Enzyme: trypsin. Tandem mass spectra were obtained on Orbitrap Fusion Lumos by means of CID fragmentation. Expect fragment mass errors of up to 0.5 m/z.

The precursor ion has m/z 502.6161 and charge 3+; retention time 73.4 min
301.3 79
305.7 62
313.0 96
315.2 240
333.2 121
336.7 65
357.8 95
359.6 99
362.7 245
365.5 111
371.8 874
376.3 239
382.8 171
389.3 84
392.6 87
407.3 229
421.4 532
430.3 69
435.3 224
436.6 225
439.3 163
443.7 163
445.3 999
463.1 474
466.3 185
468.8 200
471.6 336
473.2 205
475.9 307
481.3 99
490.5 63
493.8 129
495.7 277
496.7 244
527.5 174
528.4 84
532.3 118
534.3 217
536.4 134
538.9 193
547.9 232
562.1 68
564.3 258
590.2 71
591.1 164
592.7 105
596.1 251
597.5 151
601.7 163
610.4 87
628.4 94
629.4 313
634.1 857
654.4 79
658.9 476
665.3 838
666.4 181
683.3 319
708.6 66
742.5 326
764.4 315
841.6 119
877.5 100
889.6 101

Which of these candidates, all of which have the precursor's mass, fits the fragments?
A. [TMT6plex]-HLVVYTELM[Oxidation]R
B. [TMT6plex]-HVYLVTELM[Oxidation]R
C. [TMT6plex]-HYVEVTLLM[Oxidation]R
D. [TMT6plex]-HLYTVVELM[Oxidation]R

B, which is [TMT6plex]-HVYLVTELM[Oxidation]R. How many b and y ions match? 10 for A, 18 for B, 9 for C and 6 for D.

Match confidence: secure, 99%
Annotated peaks:
315.2,b3(2+)
333.2,y5(2+)
371.8,b4(2+)
382.8,y6(2+)
421.4,b5(2+)
430.3,y7-H2O(2+)
435.3,y3
439.3,y7(2+)
466.3,b2
471.6,b6(2+)
527.5,b7-H2O(2+)
536.4,b7(2+)
564.3,y4
629.4,b3
665.3,y5
742.5,b4
764.4,y6
841.6,b5
877.5,y7